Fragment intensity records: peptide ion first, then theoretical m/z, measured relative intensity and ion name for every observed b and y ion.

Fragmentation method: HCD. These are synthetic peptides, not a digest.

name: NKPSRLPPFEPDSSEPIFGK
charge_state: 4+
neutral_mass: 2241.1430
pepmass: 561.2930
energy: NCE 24
peak_list:
- [147.1128, 13, "y1"]
- [204.1343, 11, "y2"]
- [243.1452, 8, "b2"]
- [281.1734, 36, "y5²⁺"]
- [351.2027, 14, "y3"]
- [460.2420, 5, "b12³⁺"]
- [519.2982, 16, "b9²⁺"]
- [538.7666, 39, "y10²⁺"]
- [583.8195, 100, "b10²⁺"]
- [689.8593, 25, "b12²⁺"]
- [699.3531, 7, "b19³⁺"]
- [733.3754, 22, "b13²⁺"]
- [776.8914, 14, "b14²⁺"]
- [777.4141, 28, "y7"]
- [841.4127, 13, "b15²⁺"]
- [864.4462, 13, "y8"]
- [979.4731, 8, "y9"]
- [1076.5259, 7, "y10"]

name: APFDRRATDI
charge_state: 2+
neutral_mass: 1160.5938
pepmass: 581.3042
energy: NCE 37
peak_list:
- [132.1019, 5, "y1"]
- [169.0972, 17, "b2"]
- [247.1288, 7, "y2"]
- [316.1656, 2, "b3"]
- [366.2116, 52, "y6²⁺"]
- [372.2010, 12, "b6²⁺"]
- [407.7196, 4, "b7²⁺"]
- [419.2137, 2, "y4"]
- [423.7250, 3, "y7²⁺"]
- [431.1925, 13, "b4"]
- [458.2434, 12, "b8²⁺"]
- [497.2592, 2, "y8²⁺"]
- [515.7569, 100, "b9²⁺"]
- [545.7856, 12, "y9²⁺"]
- [575.3148, 7, "y5"]
- [587.2936, 3, "b5"]
- [731.4158, 5, "y6"]
- [1030.5065, 1, "b9"]

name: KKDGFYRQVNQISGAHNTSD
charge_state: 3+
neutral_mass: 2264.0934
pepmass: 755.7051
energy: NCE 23
peak_list:
- [129.1022, 63, "b2²⁺"]
- [257.1972, 31, "b2"]
- [322.1245, 12, "y3"]
- [372.2242, 20, "b3"]
- [436.1674, 17, "y4"]
- [561.8063, 16, "b9²⁺"]
- [573.2263, 15, "y5"]
- [618.8278, 9, "b10²⁺"]
- [682.8571, 29, "b11²⁺"]
- [701.2849, 10, "y7"]
- [739.3992, 65, "b12²⁺"]
- [782.9152, 18, "b13²⁺"]
- [788.3170, 28, "y8"]
- [845.4006, 13, "y15²⁺"]
- [846.9445, 42, "b15²⁺"]
- [915.4739, 54, "b16²⁺"]
- [947.4456, 42, "y17²⁺"]
- [972.4954, 19, "b17²⁺"]
- [1004.9590, 100, "y18²⁺"]
- [1069.0065, 65, "y19²⁺"]

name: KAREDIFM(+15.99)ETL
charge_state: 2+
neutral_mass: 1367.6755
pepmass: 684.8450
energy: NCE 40
peak_list:
- [132.1019, 21, "y1"]
- [200.1394, 3, "b2"]
- [233.1496, 31, "y2"]
- [300.6586, 15, "b5²⁺"]
- [356.2405, 8, "b3"]
- [357.2007, 9, "b6²⁺"]
- [430.7349, 16, "b7²⁺"]
- [485.2831, 6, "b4"]
- [504.2526, 4, "b8²⁺"]
- [600.3100, 100, "b5"]
- [713.3940, 33, "b6"]
- [860.4625, 41, "b7"]
- [1007.4979, 3, "b8"]
- [1136.5405, 2, "b9"]

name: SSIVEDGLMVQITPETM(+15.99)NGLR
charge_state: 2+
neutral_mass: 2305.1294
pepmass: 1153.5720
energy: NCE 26
peak_list:
- [175.1190, 5, "y1"]
- [288.1554, 4, "b3"]
- [345.2245, 4, "y3"]
- [631.2933, 5, "b6"]
- [688.3148, 5, "b7"]
- [707.3505, 5, "y6"]
- [801.3989, 17, "b8"]
- [932.4393, 24, "b9"]
- [933.4459, 100, "y8"]
- [1031.5078, 29, "b10"]
- [1034.4935, 79, "y9"]
- [1147.5776, 35, "y10"]
- [1159.5664, 13, "b11"]
- [1272.6504, 14, "b12"]
- [1275.6361, 56, "y11"]
- [1373.6981, 12, "b13"]
- [1374.7046, 30, "y12"]
- [1505.7451, 16, "y13"]

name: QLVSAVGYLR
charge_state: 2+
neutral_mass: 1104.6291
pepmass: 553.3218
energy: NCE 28
peak_list:
- [175.1190, 5, "y1"]
- [242.1499, 27, "b2"]
- [288.2030, 5, "y2"]
- [304.1818, 2, "y5²⁺"]
- [339.7003, 1, "y6²⁺"]
- [341.2183, 16, "b3"]
- [383.2163, 3, "y7²⁺"]
- [428.2504, 1, "b4"]
- [432.7505, 2, "y8²⁺"]
- [451.2664, 5, "y3"]
- [499.2875, 2, "b5"]
- [508.2878, 58, "y4"]
- [598.3559, 1, "b6"]
- [607.3562, 43, "y5"]
- [678.3933, 30, "y6"]
- [765.4254, 100, "y7"]
- [864.4938, 85, "y8"]
- [977.5778, 5, "y9"]

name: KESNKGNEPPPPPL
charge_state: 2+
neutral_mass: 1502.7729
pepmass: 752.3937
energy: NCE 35
peak_list:
- [229.1547, 38, "y2"]
- [258.1448, 2, "b2"]
- [326.2074, 100, "y3"]
- [345.1768, 2, "b3"]
- [423.2602, 60, "y4"]
- [459.2198, 2, "b4"]
- [492.7409, 12, "b9²⁺"]
- [520.3130, 25, "y5"]
- [541.2673, 46, "b10²⁺"]
- [587.3148, 6, "b5"]
- [589.7936, 40, "b11²⁺"]
- [617.3657, 16, "y6"]
- [638.3200, 14, "b12²⁺"]
- [644.3362, 1, "b6"]
- [758.3792, 4, "b7"]
- [887.4218, 14, "b8"]
- [984.4745, 16, "b9"]
- [1081.5272, 18, "b10"]
- [1178.5801, 11, "b11"]

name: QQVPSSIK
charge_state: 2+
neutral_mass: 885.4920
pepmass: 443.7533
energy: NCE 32
peak_list:
- [147.1128, 22, "y1"]
- [257.1244, 8, "b2"]
- [260.1969, 6, "y2"]
- [266.1605, 19, "y5²⁺"]
- [315.6947, 1, "y6²⁺"]
- [347.2289, 7, "y3"]
- [356.1928, 3, "b3"]
- [434.2609, 12, "y4"]
- [531.3137, 100, "y5"]
- [540.2776, 1, "b5"]
- [627.3097, 1, "b6"]
- [630.3821, 26, "y6"]
- [740.3937, 1, "b7"]
- [758.4407, 2, "y7"]

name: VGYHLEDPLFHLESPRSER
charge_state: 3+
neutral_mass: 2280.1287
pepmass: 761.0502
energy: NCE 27
peak_list:
- [175.1190, 10, "y1"]
- [322.6774, 1, "y5²⁺"]
- [366.1934, 7, "y6²⁺"]
- [457.2194, 19, "b4"]
- [555.7861, 7, "y9²⁺"]
- [570.3035, 16, "b5"]
- [629.3204, 2, "y10²⁺"]
- [644.3475, 1, "y5"]
- [699.3461, 8, "b6"]
- [711.3643, 2, "b12²⁺"]
- [731.3795, 2, "y6"]
- [734.3888, 100, "y12²⁺"]
- [791.9023, 20, "y13²⁺"]
- [814.3730, 20, "b7"]
- [856.4235, 53, "y14²⁺"]
- [860.4221, 3, "y7"]
- [912.9656, 61, "y15²⁺"]
- [973.5061, 3, "y8"]
- [981.4951, 8, "y16²⁺"]
- [1054.0157, 6, "b18²⁺"]
- [1171.5782, 2, "b10"]
- [1257.6334, 2, "y10"]